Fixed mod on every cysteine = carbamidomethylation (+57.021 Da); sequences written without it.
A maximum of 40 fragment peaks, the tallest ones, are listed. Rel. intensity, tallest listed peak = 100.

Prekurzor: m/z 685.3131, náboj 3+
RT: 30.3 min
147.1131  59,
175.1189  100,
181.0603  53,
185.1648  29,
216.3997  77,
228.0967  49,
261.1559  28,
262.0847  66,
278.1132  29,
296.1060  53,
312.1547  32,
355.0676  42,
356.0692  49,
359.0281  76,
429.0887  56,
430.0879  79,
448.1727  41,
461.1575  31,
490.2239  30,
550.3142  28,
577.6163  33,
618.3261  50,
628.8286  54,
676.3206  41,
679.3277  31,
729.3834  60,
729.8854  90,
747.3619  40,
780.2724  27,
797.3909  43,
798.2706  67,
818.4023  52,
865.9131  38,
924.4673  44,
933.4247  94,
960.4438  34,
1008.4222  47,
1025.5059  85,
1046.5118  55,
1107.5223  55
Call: CYHSSYPLLDAEKEADR - 0.99
PTMs: only the fixed ones; Monoisotopic mass: 2052.9211 Da; Precursor error: -1.8 ppm; Intensity explained: 39%; Cleavages seen: 11 of 16; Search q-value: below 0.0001; Residues the ladder does not order: C1-Y2, S4-Y6, E14-D16
Peaks accounted for:
175.1189  y1
490.2239  y4
618.3261  y5
747.3619  y6
818.4023  y7
933.4247  y8
1046.5118  y9
628.8286  y11(2+)
797.3909  y14(2+)
865.9131  y15(2+)
577.6163  y15(3+)
461.1575  b3
448.1727  b7(2+)
1008.4222  b8
780.2724  b6-H2O
296.1060  a2

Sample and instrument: This one is from Giardia duodenalis assemblage B. Experimental condition: strain: WBC6; material: trophozoites; genotype: wild type (untransfected); medium: modified TYI-S-33. Proteolytic enzyme: trypsin. The fragmentation method was HCD, and the measurements were made on Q Exactive HF.